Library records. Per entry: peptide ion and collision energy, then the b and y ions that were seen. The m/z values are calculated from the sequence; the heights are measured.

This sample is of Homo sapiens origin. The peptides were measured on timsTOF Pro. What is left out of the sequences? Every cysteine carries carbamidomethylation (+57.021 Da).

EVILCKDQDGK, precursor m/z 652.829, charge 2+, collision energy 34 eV
963.456=100.0% (y8),
229.118=96.8% (b2),
319.161=91.9% (y3),
455.286=87.1% (b4),
858.439=77.4% (b7),
1101.525=77.4% (b9),
690.342=67.7% (y6),
1076.541=67.7% (y9),
342.202=43.6% (b3),
447.220=43.6% (y4),
562.247=43.6% (y5),
850.372=19.4% (y7),
1158.546=17.7% (b10)

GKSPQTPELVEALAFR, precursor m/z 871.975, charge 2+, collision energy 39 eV
599.315=100.0% (b6),
577.346=43.9% (y5),
273.156=32.4% (b3),
393.224=29.1% (y3),
498.267=28.4% (b5),
938.494=23.6% (b9),
1047.583=23.6% (y9),
1144.636=18.9% (y10),
1373.742=18.2% (y12),
706.388=16.2% (y6),
805.457=14.9% (y7),
1245.684=14.2% (y11),
918.541=7.4% (y8),
1421.763=6.8% (b14),
1470.795=6.8% (y13)

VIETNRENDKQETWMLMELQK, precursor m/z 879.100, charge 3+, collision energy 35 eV
840.410=100.0% (y13 2+),
517.298=80.7% (y4),
600.304=79.5% (b10 2+),
1308.633=76.1% (y10),
664.334=69.3% (b11 2+),
1212.070=68.2% (y19 2+),
994.481=62.5% (b16 2+),
1060.001=60.2% (b17 2+),
388.255=56.8% (y3),
1071.506=52.3% (b9),
761.423=47.7% (y6),
1181.064=45.5% (b19 2+),
892.463=44.3% (y7),
782.897=43.2% (y12 2+),
842.437=38.6% (b7),
443.250=34.1% (b4),
779.379=34.1% (b13 2+),
275.171=28.4% (y2),
728.855=28.4% (b12 2+),
1078.542=27.3% (y8),
1124.522=25.0% (b18 2+),
1245.094=25.0% (b20 2+),
648.339=23.9% (y5),
713.394=23.9% (b6),
1097.025=23.9% (y17 2+),
342.202=12.5% (b3),
872.418=11.4% (b14 2+),
956.480=11.4% (b8),
1147.549=11.4% (y18 2+)

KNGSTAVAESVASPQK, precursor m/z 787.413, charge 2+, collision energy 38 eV
459.256=100.0% (y4),
1187.627=86.1% (y12),
372.224=84.8% (y3),
716.394=68.4% (y7),
916.473=63.3% (y9),
1015.542=63.3% (y10),
1202.601=44.3% (b13),
488.246=36.7% (b5),
845.436=25.3% (y8),
658.352=15.2% (b7),
858.432=15.2% (b9),
945.464=12.7% (b10),
1331.680=12.7% (y14)

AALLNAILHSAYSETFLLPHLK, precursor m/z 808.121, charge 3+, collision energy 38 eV
494.309=100.0% (y4),
554.330=71.0% (b6),
970.536=65.1% (y17 2+),
607.393=58.0% (y5),
878.475=56.8% (y15 2+),
260.197=53.3% (y2),
867.545=51.5% (y7),
821.933=48.5% (y14 2+),
538.317=45.6% (b11 2+),
397.256=43.8% (y3),
720.477=40.2% (y6),
935.017=39.1% (y16 2+),
1325.721=36.1% (b13),
1084.099=35.5% (y19 2+),
1075.626=34.9% (b11),
753.404=34.3% (y13 2+),
968.593=33.7% (y8),
369.250=32.5% (b4),
778.409=32.0% (b15 2+),
663.364=31.4% (b13 2+),
459.282=29.0% (b9 2+),
1140.641=23.7% (y20 2+),
1184.667=21.3% (y10),
256.166=18.9% (b3),
619.848=18.3% (b12 2+),
1027.557=18.3% (y18 2+),
502.798=16.6% (b10 2+),
965.028=16.6% (b18 2+),
780.498=16.0% (b8),
434.276=15.4% (y7 2+),
549.321=14.8% (y9 2+),
483.293=13.6% (b5),
592.837=13.0% (y10 2+),
1097.635=7.7% (y9),
1004.589=7.1% (b10),
1505.800=7.1% (y13),
667.414=6.5% (b7),
851.944=5.9% (b16 2+),
1347.731=5.9% (y11)

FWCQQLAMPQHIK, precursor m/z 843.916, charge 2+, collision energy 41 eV
622.367=100.0% (y5),
753.408=50.0% (y6),
334.155=41.7% (b2),
824.445=40.4% (y7),
863.387=38.5% (b6),
1065.464=32.1% (b8),
397.256=29.5% (y3),
494.186=28.2% (b3),
622.244=27.6% (b4),
260.197=26.9% (y2),
525.314=25.6% (y4),
1353.677=25.0% (y11),
750.303=23.1% (b5),
1065.587=18.6% (y9),
934.424=14.1% (b7),
937.529=7.0% (y8)

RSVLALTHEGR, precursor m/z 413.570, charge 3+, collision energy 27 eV
527.330=100.0% (b5),
361.183=66.5% (y3),
456.293=47.1% (b4),
300.148=46.1% (y5 2+),
599.290=39.8% (y5),
498.242=37.9% (y4),
343.209=34.5% (b3),
232.140=29.6% (y2),
504.285=20.9% (b9 2+),
741.462=18.0% (b7),
712.374=16.5% (y6),
541.801=16.0% (y10 2+),
249.625=15.5% (y4 2+),
783.411=15.1% (y7),
640.414=12.6% (b6)